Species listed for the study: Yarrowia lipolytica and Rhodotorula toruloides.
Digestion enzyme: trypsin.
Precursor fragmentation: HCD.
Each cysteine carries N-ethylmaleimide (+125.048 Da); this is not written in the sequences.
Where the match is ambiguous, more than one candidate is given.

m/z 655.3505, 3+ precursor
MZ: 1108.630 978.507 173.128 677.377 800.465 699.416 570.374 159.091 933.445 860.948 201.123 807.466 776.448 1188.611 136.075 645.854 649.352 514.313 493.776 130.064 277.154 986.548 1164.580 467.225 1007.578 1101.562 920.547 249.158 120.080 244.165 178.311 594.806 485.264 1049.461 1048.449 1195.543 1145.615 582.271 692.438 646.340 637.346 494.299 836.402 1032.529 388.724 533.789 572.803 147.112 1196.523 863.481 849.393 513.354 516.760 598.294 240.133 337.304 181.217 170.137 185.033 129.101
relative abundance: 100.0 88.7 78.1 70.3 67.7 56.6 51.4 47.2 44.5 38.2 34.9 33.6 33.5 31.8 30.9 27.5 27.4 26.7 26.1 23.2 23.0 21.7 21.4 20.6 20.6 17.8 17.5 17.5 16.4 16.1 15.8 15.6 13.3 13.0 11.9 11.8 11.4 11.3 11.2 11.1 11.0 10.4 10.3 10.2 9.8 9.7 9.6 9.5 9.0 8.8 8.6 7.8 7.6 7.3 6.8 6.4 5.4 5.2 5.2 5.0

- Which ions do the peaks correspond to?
  147.11 (y1 +K); 244.17 (y2 +P); 513.35 (y4 +LR); 570.37 (y5 +G); 699.42 (y6 +E); 800.47 (y7 +T); 986.55 (y8 +W); 493.78 (y8++); 1101.56 (y9 +D); 1188.61 (y10 +S); 594.81 (y10++); 514.31 (b4); 677.38 (b5 +Y); 776.45 (b6 +V); 388.72 (b6++); 863.48 (b7 +S); 978.51 (b8 +D); 1164.58 (b9 +W); 860.95 (b14++); 129.10 (y1-H2O); 485.26 (y8-NH3++); 649.35 (precursor-H2O+++); 120.08 (imm(F)); 136.08 (imm(Y)); 159.09 (imm(W))

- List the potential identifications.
  RLPFYVSDWTEGLRPK
Conf.: 0.99
Also possible: none in contention

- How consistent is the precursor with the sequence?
  By calculation the m/z is 655.3511, which means an error of -1.0 ppm.

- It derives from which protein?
  Inorganic anion exchanger (Rt10032_c19g6210, A0A511KP94, Rhodotorula toruloides), residues 105 to 120; number of other genes with the same peptide: 2.

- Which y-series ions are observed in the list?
  y1, y2, y4, y5, y6, y7, y8, y9 and y10.

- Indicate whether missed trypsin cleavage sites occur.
  1 skipped, after R1.